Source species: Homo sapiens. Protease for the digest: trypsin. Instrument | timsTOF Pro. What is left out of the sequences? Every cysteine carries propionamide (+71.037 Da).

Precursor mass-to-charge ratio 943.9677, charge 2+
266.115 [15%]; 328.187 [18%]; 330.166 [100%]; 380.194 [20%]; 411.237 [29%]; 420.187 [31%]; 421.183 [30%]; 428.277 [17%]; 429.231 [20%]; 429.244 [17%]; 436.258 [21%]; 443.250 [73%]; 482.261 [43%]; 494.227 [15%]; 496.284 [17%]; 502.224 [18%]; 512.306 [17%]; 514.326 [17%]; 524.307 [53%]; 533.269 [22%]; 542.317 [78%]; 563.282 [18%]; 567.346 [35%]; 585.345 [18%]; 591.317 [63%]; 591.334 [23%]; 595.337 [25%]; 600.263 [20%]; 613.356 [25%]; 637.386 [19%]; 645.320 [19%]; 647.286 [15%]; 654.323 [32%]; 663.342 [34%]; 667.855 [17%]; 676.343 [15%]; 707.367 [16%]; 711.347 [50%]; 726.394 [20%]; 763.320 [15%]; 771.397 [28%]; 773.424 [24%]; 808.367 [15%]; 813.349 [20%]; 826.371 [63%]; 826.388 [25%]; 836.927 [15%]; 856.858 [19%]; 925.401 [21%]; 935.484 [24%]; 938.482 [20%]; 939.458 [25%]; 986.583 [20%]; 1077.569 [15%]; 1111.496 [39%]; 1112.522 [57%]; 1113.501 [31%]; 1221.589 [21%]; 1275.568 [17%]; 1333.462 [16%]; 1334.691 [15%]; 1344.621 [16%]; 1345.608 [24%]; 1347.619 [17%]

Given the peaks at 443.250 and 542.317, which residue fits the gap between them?
Here the gap is 99.067, a match for valine (V) with its residue mass of 99.068.

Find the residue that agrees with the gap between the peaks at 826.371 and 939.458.
The observed gap, 113.087, agrees with the residue mass of leucine or isoleucine (L/I), 113.084.

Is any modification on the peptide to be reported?
Yes. Modification entry: deamidation on N11.

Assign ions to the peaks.
y6 (654.323), y7 (711.347), y8 (826.371), y9 (939.458), y11 (1111.496), y13 (1345.608), b3 (330.166), b4 (443.250), b5 (542.317), b6 (613.356), y8-H2O (808.367), b5-H2O (524.307), b6-H2O (595.337), a5 (514.326), int(DLV) (328.187)

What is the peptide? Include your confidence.
TIDLVAYGDIN[Deamidated]GFSAMAK
Confidence: 99%

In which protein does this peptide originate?
Alpha-aminoadipic semialdehyde synthase, mitochondrial (AASS, Q9UDR5), residues 855 to 872.

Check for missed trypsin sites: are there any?
Missed sites: 0.

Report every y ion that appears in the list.
y6, y7, y8, y9, y11 and y13.